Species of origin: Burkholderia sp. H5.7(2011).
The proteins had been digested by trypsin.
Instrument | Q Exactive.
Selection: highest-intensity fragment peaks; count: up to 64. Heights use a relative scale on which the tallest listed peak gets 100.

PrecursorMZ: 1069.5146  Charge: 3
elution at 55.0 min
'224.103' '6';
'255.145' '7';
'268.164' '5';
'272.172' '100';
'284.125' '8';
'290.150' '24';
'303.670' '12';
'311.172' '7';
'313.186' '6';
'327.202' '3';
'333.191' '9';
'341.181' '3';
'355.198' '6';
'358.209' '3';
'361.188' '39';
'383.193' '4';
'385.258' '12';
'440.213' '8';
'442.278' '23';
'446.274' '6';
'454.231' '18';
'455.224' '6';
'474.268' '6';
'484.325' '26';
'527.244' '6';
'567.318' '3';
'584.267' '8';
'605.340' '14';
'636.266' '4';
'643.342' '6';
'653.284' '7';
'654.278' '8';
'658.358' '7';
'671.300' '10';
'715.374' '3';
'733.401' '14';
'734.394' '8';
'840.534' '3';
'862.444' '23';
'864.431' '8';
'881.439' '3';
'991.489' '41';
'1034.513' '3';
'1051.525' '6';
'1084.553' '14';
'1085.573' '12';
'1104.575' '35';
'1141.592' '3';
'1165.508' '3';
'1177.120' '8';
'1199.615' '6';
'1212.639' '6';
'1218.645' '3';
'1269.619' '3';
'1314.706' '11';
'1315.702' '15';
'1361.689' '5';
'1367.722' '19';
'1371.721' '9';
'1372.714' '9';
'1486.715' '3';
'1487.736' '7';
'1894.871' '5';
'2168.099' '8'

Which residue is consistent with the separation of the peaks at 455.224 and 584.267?
Delta = 129.043; match: glutamate (E) (residue mass 129.043).

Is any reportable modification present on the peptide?
Nope.

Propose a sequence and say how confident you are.
GSPVNESPLGLFDYDEDGPILEEQYGIPR (0.99)

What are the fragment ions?
224.10 b3-H2O, 255.15 y2-NH3, 268.16 internal PLG, 272.17 y2, 311.17 internal PVN, 313.19 a4, 341.18 b4, 355.20 internal SPLG, 383.19 internal DGPI, 385.26 y3, 440.21 internal PVNE, 442.28 y4, 455.22 b5, 527.24 internal PVNES, 584.27 b6, 605.34 y5, 643.34 internal PLGLFD, 653.28 b7-H2O, 654.28 b7-NH3, 671.30 b7, 733.40 y6, 862.44 y7, 881.44 b9, 991.49 y8, 1034.51 b11-NH3, 1104.58 y9, 1314.71 y11, 1315.70 y11 M+1, 1371.72 y12, 1372.71 y12 M+1